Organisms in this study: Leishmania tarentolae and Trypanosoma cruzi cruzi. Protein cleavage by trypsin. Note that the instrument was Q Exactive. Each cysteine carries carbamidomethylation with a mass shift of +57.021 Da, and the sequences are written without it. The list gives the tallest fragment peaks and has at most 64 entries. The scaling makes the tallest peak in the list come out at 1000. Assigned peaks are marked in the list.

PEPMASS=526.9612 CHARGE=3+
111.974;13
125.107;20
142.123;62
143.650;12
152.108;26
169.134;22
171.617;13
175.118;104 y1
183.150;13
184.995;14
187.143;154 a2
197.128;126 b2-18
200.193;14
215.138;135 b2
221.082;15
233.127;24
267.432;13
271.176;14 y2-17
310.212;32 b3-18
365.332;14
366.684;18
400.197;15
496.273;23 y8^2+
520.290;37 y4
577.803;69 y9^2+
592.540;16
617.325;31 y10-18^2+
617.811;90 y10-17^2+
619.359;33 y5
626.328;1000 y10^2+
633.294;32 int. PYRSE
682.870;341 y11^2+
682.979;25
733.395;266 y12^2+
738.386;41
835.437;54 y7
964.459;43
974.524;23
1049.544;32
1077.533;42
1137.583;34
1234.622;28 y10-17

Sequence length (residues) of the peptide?
Length: 13 residues.

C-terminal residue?
It is arginine (R).

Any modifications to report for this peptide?
Modifications to report: none.

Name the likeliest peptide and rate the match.
LTIPYRSEVTMLR, 99%

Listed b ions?
b2.

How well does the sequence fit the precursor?
The calculated m/z is 526.9606, so the error is +1.2 ppm.